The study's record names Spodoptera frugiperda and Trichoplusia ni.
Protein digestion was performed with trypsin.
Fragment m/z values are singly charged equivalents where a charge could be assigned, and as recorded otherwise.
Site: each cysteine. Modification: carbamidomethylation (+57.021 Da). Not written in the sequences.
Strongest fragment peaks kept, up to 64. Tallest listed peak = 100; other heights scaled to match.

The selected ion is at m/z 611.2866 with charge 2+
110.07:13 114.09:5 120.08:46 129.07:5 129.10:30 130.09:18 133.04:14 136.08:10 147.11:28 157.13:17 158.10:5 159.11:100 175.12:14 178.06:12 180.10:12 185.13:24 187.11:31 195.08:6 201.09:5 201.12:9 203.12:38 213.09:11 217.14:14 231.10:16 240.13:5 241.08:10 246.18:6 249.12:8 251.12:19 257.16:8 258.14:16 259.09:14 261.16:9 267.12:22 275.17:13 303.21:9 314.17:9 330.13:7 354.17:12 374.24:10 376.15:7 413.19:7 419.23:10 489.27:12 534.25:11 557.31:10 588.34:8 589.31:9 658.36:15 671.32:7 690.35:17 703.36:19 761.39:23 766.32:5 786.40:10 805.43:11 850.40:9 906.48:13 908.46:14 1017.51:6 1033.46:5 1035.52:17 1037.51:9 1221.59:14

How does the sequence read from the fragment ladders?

For the precursor at m/z 611.2866 in charge state 2+, the neutral mass is 1220.559 Da.

The y series is read from the C-terminus and starts from water plus a proton (19.018):
y1 147.11: +128.09 = K
y2 275.17: +128.06 = Q
y3 374.24: +99.07 = V
y4 489.27: +115.03 = D
y5 588.34: +99.07 = V
y6 703.36: +115.02 = D
y7 850.40: +147.04 = M(+15.99)
Last y ion to whole peptide (MH+): 371.17 = a gap, not read here

The steps fix <gap 371.17>M(ox)DVDVQK, where a mass stands for residues that they leave open.

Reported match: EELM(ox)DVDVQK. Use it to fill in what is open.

EEL weighs 371.169, for the gap of 371.17.
Its calculated mass is 1220.559 Da, and the precursor gives 1220.559.

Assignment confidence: 99%
Fragment assignments:
129.10,y1-H2O
130.09,y1-NH3
147.11,y1
231.10,a2
241.08,b2-H2O
257.16,y2-H2O
258.14,y2-NH3
259.09,b2
275.17,y2
354.17,b3-H2O
374.24,y3
489.27,y4
588.34,y5
703.36,y6
786.40,y7-CH4SO
850.40,y7